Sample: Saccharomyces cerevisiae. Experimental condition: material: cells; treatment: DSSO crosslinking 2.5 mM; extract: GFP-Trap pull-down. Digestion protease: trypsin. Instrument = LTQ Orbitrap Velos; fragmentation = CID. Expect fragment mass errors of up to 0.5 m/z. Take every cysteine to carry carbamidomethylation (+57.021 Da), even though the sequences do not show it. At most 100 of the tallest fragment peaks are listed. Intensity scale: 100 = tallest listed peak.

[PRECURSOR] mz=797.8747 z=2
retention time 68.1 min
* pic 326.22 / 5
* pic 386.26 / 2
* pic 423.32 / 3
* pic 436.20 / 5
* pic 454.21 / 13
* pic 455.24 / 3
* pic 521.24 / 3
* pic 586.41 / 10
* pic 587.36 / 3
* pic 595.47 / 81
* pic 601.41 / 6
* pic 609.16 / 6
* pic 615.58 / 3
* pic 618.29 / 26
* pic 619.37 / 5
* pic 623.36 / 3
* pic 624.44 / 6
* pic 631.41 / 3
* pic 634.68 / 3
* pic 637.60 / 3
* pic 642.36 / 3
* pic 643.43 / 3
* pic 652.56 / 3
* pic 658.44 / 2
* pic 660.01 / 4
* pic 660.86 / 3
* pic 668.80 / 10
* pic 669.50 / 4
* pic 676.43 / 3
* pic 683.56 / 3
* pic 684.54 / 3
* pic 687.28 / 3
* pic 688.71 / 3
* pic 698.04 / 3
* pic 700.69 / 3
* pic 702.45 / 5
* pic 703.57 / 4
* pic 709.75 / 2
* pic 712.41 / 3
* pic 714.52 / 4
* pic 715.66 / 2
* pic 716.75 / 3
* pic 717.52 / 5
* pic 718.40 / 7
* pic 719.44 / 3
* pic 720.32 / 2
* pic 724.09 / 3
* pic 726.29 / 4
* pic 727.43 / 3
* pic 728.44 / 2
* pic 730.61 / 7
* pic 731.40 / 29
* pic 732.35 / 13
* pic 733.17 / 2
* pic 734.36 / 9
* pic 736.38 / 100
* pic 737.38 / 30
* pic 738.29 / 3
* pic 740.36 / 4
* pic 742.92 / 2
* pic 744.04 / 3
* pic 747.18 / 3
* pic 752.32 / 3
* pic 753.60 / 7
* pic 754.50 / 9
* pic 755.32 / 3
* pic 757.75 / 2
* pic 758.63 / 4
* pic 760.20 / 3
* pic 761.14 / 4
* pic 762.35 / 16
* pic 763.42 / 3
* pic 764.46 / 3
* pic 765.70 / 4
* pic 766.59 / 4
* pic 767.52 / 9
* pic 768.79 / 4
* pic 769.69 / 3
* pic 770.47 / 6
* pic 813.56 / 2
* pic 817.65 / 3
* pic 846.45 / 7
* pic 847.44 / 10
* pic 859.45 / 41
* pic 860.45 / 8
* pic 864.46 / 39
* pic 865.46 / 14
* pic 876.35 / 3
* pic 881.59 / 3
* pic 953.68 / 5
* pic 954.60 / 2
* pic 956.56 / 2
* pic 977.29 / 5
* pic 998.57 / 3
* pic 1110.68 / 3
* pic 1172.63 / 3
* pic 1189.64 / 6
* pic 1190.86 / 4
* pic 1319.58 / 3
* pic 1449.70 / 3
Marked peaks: 423.32 (y3), 736.38 (y6), 864.46 (y7), 1189.64 (y10), 595.47 (y10(2+)), 668.80 (y11(2+)), 618.29 (b5), 731.40 (b6), 859.45 (b7), 956.56 (b8), 521.24 (y4-NH3), 718.40 (y6-H2O), 846.45 (y7-H2O), 847.44 (y7-NH3), 586.41 (y10-H2O(2+)), 619.37 (b5+i), 732.35 (b6+i), 737.38 (y6+i), 860.45 (b7+i), 865.46 (y7+i)
Best match: [Gln->pyro-Glu]-QFFPDLQPTDFEK
Probability correct: 99%
Modified residues: cyclisation to pyroglutamate on the N-terminus; Molecular formula: C76H103N15O23; Intensity explained: 59%; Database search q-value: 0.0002; From protein: Protein translocation protein SEC63 (SEC63, P14906); Location: 292-304; Taxon: Saccharomyces cerevisiae